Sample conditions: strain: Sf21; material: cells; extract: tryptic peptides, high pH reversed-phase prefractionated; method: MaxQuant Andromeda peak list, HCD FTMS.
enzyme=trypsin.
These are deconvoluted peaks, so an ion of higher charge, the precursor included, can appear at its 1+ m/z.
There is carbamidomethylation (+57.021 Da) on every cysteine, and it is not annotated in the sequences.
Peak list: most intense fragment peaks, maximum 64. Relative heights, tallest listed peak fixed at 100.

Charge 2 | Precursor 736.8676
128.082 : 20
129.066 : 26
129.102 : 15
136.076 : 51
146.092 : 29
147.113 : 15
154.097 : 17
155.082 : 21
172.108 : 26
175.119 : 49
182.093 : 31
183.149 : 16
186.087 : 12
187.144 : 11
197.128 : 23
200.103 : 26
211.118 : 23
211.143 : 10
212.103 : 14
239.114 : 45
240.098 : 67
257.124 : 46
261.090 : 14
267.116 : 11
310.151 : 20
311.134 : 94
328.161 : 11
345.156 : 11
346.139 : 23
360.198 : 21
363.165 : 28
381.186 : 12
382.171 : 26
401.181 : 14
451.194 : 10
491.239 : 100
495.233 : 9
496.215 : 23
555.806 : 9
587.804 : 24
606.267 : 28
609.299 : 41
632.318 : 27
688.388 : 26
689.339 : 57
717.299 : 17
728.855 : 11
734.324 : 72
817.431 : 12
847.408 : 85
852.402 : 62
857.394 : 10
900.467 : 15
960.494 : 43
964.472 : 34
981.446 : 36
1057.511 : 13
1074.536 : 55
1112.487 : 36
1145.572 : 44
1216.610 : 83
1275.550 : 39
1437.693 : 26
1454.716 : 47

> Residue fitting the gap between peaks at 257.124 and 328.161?
Taking the difference yields 71.037, in agreement with alanine (A), residue mass 71.037.

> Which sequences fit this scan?
QQAANLIQDMGQR
Reliability: very high

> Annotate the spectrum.
172.108 int(QA-CO); 175.119 y1; 186.087 int(AN); 200.103 int(QA); 239.114 b2-H2O; 240.098 b2-NH3; 257.124 b2; 310.151 b3-H2O; 311.134 b3-NH3; 328.161 b3; 360.198 y3; 381.186 b4-H2O; 382.171 b4-NH3; 491.239 y4; 495.233 b5-H2O; 496.215 b5-NH3; 606.267 y5; 609.299 b6-NH3; 717.299 y6-NH3; 734.324 y6; 847.408 y7; 960.494 y8; 1057.511 y9-NH3; 1074.536 y9; 1145.572 y10; 1216.610 y11